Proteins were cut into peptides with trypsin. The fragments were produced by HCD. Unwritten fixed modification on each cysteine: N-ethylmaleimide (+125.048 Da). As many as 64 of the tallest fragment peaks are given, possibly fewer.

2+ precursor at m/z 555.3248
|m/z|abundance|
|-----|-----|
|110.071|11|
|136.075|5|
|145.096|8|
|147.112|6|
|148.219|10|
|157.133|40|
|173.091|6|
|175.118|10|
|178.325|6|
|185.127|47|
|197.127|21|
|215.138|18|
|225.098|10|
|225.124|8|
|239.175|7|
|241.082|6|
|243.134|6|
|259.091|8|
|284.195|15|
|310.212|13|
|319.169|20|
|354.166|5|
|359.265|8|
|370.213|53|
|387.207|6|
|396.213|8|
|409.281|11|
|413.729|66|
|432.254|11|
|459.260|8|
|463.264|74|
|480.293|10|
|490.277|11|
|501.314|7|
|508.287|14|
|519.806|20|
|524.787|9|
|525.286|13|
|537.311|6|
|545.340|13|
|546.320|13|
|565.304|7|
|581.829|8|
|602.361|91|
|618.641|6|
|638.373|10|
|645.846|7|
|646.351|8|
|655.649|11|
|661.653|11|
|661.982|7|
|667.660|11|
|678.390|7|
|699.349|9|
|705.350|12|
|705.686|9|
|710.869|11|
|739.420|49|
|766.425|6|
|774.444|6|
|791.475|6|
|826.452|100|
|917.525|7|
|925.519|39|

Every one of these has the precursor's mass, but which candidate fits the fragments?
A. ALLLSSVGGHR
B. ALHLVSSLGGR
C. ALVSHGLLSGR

C = ALVSHGLLSGR. Count the b and y ions that match: 7 for A, 5 for B and 18 for C.

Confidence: 0.99
Identified fragments: 110.071 (imm. H); 157.133 (a2+); 175.118 (y1+); 185.127 (b2+); 225.098 (internal SH); 284.195 (b3+); 319.169 (y3+); 370.213 (y7++); 413.729 (y8++); 432.254 (y4+); 459.260 (b10-H2O++); 463.264 (y9++); 480.293 (a5+); 490.277 (b5-H2O+); 508.287 (b5+); 519.806 (y10++); 537.311 (a6+); 545.340 (y5+); 546.320 (precursor-H2O++); 565.304 (b6+); 602.361 (y6+); 678.390 (b7+); 739.420 (y7+); 791.475 (b8+); 826.452 (y8+); 917.525 (b10-H2O+); 925.519 (y9+)